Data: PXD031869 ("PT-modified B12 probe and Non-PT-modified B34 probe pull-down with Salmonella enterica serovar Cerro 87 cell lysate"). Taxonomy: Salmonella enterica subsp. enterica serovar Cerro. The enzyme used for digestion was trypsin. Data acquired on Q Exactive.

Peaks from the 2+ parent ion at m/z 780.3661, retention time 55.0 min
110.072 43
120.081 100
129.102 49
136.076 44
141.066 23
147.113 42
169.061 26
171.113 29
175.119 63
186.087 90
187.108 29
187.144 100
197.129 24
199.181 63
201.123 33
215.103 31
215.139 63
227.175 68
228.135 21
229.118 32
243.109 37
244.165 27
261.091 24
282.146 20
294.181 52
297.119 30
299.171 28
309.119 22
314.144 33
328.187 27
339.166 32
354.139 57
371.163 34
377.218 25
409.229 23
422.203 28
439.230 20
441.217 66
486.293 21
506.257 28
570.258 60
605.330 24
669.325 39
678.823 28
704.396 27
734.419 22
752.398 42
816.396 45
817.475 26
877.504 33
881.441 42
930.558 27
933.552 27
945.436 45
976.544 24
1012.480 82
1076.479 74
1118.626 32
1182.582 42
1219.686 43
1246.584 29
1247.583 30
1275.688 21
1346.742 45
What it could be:
* ANQGLMEFVEM[+15.9949]FK, 65%
* ANQGIMEFVEM[+15.9949]FK, 35%
The I/L forms fit the peaks equally well.
Measured neutral mass: 1558.718 Da
Identified fragments (best match): Imm-F (120.081), y1-H2O (129.102), y1 (147.113), b2-NH3 (169.061), b2 (186.087), y2 (294.181), b3-NH3 (297.119), int(QGL) (299.171), b3 (314.144), b4-NH3 (354.139), b4 (371.163), y3-CH4SO (377.218), y3 (441.217), y4-CH4SO (506.257), y4 (570.258), y5-CH4SO (605.330), y5 (669.325), y11-H2O++ (678.823), y6-CH4SO (752.398), y6 (816.396), y7-CH4SO (881.441), y7 (945.436), y8-CH4SO (1012.480), y8 (1076.479), y10-CH4SO (1182.582), y10 (1246.584), y10 M+1 (1247.583)